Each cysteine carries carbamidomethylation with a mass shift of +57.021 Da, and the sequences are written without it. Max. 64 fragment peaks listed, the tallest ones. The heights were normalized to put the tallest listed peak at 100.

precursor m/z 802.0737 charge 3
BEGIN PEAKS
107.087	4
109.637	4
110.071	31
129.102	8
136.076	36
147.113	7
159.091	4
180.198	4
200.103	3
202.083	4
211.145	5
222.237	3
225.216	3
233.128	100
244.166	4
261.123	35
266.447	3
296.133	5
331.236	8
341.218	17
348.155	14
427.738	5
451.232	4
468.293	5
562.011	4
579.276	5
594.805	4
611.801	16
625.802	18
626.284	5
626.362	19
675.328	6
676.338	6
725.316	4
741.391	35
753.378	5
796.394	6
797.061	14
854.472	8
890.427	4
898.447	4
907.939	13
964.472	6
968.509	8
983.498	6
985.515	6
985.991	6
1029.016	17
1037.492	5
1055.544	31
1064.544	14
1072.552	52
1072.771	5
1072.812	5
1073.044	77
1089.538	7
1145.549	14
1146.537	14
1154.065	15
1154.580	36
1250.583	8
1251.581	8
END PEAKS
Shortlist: {"PYSSGGPRVWYVSNIDGTHIAK": 0.99}
PTMs: none | Chemical formula: C109H162N30O32 | Precursor mass error: +0.9 ppm | From protein: Glucose-6-phosphate isomerase (GPI, P06744) | Location: 173-194 | Protein's organism: Homo sapiens | Observed mass: 2403.199 Da
Fragment annotation:
110.071 imm. H
129.102 y1-H2O
136.076 imm. Y
147.113 y1
159.091 imm. W
202.083 internal-SN
233.128 a2
261.123 b2
296.133 internal-GTH
331.236 y3
348.155 b3
427.738 y8(2+)
451.232 b9(2+)
468.293 y4
625.802 b11(2+)
626.362 y6
675.328 b12(2+)
741.391 y7
796.394 precursor-NH3(3+)
854.472 y8
968.509 y9
985.515 y18(2+)
1029.016 y19(2+)
1037.492 b19(2+)
1055.544 y10
1072.552 y20(2+)
1145.549 y21-NH3(2+)
1154.065 y21(2+)
1250.583 b11
1251.581 b11 13C

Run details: Taxon: Homo sapiens. Experimental condition: method: Q Exactive, LC-MS/MS. Protease used: trypsin. Fragmentation = HCD.